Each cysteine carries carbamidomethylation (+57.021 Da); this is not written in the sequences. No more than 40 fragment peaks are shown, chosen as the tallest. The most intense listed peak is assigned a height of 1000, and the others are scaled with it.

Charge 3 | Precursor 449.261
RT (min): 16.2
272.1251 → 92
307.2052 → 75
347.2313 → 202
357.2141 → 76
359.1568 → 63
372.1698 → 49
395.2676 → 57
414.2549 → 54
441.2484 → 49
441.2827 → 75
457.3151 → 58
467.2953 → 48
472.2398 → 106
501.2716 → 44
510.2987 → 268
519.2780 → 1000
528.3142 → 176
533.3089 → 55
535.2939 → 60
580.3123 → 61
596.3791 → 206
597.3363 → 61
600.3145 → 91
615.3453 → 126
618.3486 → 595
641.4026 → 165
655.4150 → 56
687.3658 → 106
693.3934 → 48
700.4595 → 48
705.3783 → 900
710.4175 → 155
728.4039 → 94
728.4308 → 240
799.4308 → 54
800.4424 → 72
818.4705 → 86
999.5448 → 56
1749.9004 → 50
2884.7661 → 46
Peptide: KKSPSLSVGDISK - 99%
Calculated mass: 1344.7613 Da
Backbone bonds with an ion: 6 of 12
Observed mass: 1344.761 Da
Order taken from the database: K1-P4, G9-D10, I11-K13
Identified fragments:
272.1251 → 92 [int(SPS)]
307.2052 → 75 [?]
347.2313 → 202 [y3]
357.2141 → 76 [int(LSVG)]
359.1568 → 63 [int(SVGD)]
372.1698 → 49 [?]
395.2676 → 57 [?]
414.2549 → 54 [b8++]
441.2484 → 49 [?]
441.2827 → 75 [b4]
457.3151 → 58 [?]
467.2953 → 48 [?]
472.2398 → 106 [?]
501.2716 → 44 [y5-H2O]
510.2987 → 268 [b5-H2O]
519.2780 → 1000 [y5]
528.3142 → 176 [b5]
533.3089 → 55 [?]
535.2939 → 60 [?]
580.3123 → 61 [?]
596.3791 → 206 [?]
597.3363 → 61 [?]
600.3145 → 91 [?]
615.3453 → 126 [?]
618.3486 → 595 [y6]
641.4026 → 165 [b6]
655.4150 → 56 [?]
687.3658 → 106 [y7-H2O]
693.3934 → 48 [?]
700.4595 → 48 [?]
705.3783 → 900 [y7]
710.4175 → 155 [b7-H2O]
728.4039 → 94 [?]
728.4308 → 240 [b7]
799.4308 → 54 [?]
800.4424 → 72 [y8-H2O]
818.4705 → 86 [y8]
999.5448 → 56 [b10]
1749.9004 → 50 [?]
2884.7661 → 46 [?]

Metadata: Taxon: Adineta vaga. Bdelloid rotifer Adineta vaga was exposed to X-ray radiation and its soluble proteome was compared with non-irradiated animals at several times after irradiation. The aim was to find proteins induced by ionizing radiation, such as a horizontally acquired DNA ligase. Conditions of this sample: material: whole animal soluble protein extract. The proteins had been digested by trypsin. Instrument of acquisition: timsTOF Pro.